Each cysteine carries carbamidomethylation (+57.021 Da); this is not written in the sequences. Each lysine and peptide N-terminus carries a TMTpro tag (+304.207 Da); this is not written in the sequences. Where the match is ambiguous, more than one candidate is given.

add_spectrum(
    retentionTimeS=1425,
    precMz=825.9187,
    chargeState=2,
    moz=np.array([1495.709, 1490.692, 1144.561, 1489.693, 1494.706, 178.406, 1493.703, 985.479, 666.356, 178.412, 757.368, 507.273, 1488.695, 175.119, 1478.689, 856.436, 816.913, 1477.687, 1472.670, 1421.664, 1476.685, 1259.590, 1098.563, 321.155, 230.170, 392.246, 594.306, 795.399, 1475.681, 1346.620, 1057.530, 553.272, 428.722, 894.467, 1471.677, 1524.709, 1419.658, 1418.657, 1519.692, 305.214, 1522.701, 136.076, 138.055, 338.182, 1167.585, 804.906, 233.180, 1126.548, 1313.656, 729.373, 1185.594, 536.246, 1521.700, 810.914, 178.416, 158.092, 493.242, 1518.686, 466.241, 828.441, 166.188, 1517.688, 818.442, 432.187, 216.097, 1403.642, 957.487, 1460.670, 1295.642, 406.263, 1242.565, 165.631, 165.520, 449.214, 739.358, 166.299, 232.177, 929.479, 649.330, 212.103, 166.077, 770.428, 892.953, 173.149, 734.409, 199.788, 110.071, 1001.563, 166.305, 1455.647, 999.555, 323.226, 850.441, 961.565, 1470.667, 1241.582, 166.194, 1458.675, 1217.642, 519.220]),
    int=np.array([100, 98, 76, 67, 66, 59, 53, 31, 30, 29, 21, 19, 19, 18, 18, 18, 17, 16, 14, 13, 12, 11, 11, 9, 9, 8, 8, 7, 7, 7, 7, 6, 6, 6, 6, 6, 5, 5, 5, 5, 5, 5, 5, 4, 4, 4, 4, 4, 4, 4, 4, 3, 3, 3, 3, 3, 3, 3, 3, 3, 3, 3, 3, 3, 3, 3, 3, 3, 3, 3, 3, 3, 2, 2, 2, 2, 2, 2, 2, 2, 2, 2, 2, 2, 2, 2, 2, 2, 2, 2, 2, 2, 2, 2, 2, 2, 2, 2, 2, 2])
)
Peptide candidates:
1. SDSYVELSQYR	very high, 99%
Modified residues: only the fixed ones | Elemental formula: C66[13C]7H112N16[15N]2O25 | Calculated monoisotopic mass: 1649.8222 Da | Error: +0.4 ppm | Matched intensity: 33% | Cleavages seen: 10 of 10 | Observed mass: 1649.823 Da
Identified fragments: {"y_9": 1144.56, "b_6": 985.48, "y_5": 666.36, "b_4": 757.37, "b_2": 507.27, "y_1": 175.12, "b_5": 856.44, "p-H2O^2": 816.91, "y_10": 1259.59, "b_7": 1098.56, "y_2-NH3": 321.16, "b_1": 392.25, "b_3": 594.31, "y_6": 795.40, "y_8": 1057.53, "y_4": 553.27, "y_7": 894.47, "intact tag": 305.21, "immonium Y": 136.08, "y_2": 338.18, "b_8-H2O": 1167.59, "y_9-H2O": 1126.55, "b_9": 1313.66, "a_4": 729.37, "b_8": 1185.59, "y_4-NH3": 536.25, "y_1-NH3": 158.09, "y_3": 466.24, "a_5": 828.44, "a_6": 957.49, "b_9-H2O": 1295.64, "y_10-NH3": 1242.57, "y_3-NH3": 449.21, "b_4-H2O": 739.36, "y_5-NH3": 649.33, "y_10-H2O": 1241.58}

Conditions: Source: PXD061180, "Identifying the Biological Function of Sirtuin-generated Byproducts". This one is from Homo sapiens. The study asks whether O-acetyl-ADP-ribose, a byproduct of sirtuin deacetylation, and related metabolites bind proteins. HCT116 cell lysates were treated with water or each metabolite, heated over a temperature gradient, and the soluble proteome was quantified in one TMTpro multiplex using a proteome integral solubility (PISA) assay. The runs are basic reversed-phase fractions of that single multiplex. Conditions of this sample: strain: HCT116; material: cell lysate; extract: soluble fraction after 48-58 °C heat gradient; multiplexed treatments: water control, O-acetyl-ADP-ribose, ADP-ribose, nicotinamide, NAD, AMP (1 mM each). Digestion enzyme: trypsin. Note that the data were acquired on Orbitrap Fusion Lumos with HCD fragmentation.